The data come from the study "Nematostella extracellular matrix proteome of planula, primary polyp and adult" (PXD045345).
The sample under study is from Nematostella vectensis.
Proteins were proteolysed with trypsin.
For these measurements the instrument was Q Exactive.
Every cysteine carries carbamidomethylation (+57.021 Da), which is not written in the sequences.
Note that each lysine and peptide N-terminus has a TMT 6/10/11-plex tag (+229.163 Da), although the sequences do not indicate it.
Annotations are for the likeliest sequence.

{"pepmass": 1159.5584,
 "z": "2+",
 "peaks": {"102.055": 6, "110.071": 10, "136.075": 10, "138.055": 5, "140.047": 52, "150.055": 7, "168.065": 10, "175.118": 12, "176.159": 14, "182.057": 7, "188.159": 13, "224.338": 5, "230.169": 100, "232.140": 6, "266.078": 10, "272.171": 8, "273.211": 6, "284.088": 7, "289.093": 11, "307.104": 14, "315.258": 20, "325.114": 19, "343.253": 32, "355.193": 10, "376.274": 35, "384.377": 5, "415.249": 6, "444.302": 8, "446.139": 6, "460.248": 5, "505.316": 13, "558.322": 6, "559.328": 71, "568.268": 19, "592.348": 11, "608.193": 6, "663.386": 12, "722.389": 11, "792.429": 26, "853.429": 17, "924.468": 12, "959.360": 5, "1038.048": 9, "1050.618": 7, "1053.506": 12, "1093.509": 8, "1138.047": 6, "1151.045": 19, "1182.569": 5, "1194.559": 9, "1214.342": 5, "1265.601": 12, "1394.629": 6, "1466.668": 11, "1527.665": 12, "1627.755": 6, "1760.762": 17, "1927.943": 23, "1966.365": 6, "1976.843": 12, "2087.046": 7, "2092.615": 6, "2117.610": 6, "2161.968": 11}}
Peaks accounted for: 102.06 immonium E; 136.08 immonium Y; 230.17 cleaved tag; 315.26 a1; 343.25 b1; 376.27 y1; 444.30 b2; 505.32 y2; 559.33 b3; 592.35 y3; 663.39 y4; 722.39 b4; 792.43 y5; 853.43 b5; 924.47 b6; 1053.51 b7; 1093.51 y8; 1151.05 p-NH3(2+); 1194.56 y9; 1265.60 y10; 1394.63 y11
Likeliest peptide: ITDYMAEATEGDEASEK, 0.99
Molecular formula: C92[13C]8H158N20[15N]2O38S
Theoretical neutral mass: 2317.1037 Da
Precursor mass error: -0.6 ppm
Explained intensity: 51%
Cleavages seen: 14 of 16
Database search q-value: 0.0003
Observed mass: 2317.102 Da